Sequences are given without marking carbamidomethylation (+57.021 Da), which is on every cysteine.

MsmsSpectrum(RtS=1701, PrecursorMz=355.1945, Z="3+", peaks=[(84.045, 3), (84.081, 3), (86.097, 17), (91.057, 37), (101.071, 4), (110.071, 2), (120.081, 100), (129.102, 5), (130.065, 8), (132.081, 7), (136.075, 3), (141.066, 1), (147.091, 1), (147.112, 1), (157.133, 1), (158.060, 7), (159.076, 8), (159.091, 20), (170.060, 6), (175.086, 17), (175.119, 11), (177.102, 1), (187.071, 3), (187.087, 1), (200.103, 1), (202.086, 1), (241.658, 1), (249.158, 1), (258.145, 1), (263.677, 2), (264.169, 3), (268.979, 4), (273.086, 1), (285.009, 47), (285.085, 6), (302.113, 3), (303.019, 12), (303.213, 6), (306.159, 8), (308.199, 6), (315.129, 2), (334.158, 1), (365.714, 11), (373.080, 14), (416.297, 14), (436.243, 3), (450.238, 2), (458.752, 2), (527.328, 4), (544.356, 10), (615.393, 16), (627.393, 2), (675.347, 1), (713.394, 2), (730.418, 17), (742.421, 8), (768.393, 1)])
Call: FWDAQLKR
Est. probability: 0.99
Alternatives: none close
Calculated monoisotopic mass: 1062.5611 Da | Intensity explained: 57% | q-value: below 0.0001 | Taxon: Sordaria macrospora | Neutral mass: 1062.562 Da | Order not fixed by the main ion series: none
Fragment ions: y1+ +R (175.119) | y2+ +K (303.213) | y3+ +L (416.297) | y4+ +Q (544.356) | y5+ +A (615.393) | y5++ (308.199) | y6+ +D (730.418) | y6++ (365.714) | y7++ +W (458.752) | b2+ +FW (334.158) | y4-NH3+ (527.328) | y4-NH3++ (264.169) | y6-NH3+ (713.394) | y7-NH3++ (450.238) | a2+ (306.159) | DA-CO internal (159.076) | DA internal (187.071) | AQ internal (200.103) | WD internal (302.113) | DAQ internal (315.129) | immonium Q-NH3 (84.045) | immonium K-NH3 (84.081) | immonium L/I (86.097) | immonium Q (101.071) | immonium F (120.081) | immonium W (159.091)

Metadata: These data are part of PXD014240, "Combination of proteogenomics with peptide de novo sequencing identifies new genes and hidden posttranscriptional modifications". Sample origin: Sordaria macrospora. Conditions of this sample: strain: R19027 (wild type); genotype: wild type; genome: PRJNA391581; material: mycelium; time: 7 days; medium: BMM liquid medium; method: trypsin digestion, pH 8. Peptides were generated by digestion with trypsin.